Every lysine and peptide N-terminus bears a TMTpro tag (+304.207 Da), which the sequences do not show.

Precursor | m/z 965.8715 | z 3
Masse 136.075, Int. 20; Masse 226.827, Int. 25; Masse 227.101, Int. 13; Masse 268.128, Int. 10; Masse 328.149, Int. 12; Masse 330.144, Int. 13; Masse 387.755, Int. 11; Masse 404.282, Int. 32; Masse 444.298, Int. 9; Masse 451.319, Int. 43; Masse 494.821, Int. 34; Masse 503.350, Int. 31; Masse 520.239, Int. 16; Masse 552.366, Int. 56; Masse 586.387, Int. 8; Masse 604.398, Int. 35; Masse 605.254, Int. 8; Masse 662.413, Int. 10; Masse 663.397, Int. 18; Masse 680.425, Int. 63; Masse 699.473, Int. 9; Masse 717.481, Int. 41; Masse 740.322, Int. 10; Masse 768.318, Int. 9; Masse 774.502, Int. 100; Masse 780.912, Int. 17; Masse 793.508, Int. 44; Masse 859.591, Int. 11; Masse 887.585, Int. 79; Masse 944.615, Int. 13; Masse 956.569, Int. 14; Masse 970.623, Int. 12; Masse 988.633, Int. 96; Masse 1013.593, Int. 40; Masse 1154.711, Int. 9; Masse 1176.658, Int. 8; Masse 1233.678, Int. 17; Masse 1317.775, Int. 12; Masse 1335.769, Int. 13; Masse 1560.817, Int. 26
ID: VVTLGITPSYPETGYGYIQTK
Probability: 99%
Mods: only the fixed ones
Molecular formula: C122[13C]14H213N25[15N]4O39
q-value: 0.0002
Protein match: mannose-1-phosphate guanylyltransferase (manC, Q6MJ44)
Organism: Bdellovibrio bacteriovorus
Stretches of unproven order: P8-Y10, P11-T13
Peak annotations:
451.319: y1
552.366: y2
680.425: y3
793.508: y4
956.569: y5
1013.593: y6
1176.658: y7
1233.678: y8
1560.817: y11
780.912: y11^2+
404.282: b1
503.350: b2
604.398: b3
717.481: b4
774.502: b5
887.585: b6
988.633: b7
1335.769: b10
662.413: y3-H2O
663.397: y3-NH3
586.387: b3-H2O
699.473: b4-H2O
970.623: b7-H2O
1154.711: b9-H2O
1317.775: b10-H2O
859.591: a6
227.101: PE internal
328.149: PET internal
605.254: PETGYG internal
136.075: Y immonium

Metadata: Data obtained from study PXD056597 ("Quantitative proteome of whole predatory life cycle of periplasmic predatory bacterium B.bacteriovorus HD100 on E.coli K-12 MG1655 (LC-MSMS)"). Species: Bdellovibrio bacteriovorus HD100. Sample details: strain: HD100 and K-12 MG1655; material: cell pellet; genotype: wild type; medium: Ca/HEPES buffer. Protease: trypsin. MS used: Orbitrap Fusion Lumos.